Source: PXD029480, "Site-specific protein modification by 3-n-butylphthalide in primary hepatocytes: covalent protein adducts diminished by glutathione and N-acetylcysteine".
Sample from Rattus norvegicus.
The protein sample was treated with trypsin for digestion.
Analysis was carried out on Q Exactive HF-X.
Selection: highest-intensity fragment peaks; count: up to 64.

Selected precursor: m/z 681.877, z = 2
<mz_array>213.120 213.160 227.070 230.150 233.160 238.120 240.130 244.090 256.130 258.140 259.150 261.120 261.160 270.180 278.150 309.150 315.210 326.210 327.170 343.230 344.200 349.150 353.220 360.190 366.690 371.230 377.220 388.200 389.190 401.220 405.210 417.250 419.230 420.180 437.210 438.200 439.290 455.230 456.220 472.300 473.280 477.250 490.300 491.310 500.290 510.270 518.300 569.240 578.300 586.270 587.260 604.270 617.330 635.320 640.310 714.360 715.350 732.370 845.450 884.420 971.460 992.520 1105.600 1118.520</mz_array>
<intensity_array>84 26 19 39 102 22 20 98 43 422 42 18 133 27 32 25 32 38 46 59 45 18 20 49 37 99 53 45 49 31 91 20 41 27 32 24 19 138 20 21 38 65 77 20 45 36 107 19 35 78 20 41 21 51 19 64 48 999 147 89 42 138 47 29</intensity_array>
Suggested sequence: TGVIFIPGTAQMK (99%)
Modifications: none
Molecular formula: C62H103N15O17S
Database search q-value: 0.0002
Identified fragments:
- 278.150: y2
- 477.250: y4
- 578.300: y5
- 635.320: y6
- 732.370: y7
- 366.690: y7++
- 845.450: y8
- 992.520: y9
- 1105.600: y10
- 258.140: b3
- 371.230: b4
- 518.300: b5
- 388.200: y3-H2O
- 389.190: y3-NH3
- 714.360: y7-H2O
- 715.350: y7-NH3
- 240.130: b3-H2O
- 353.220: b4-H2O
- 500.290: b5-H2O
- 230.150: a3
- 490.300: a5
- 213.160: int. VI
- 238.120: int. PGT-H2O
- 256.130: int. PGT
- 261.160: int. IF
- 270.180: int. GVI
- 417.250: int. GVIF
- 586.270: int. PGTAQM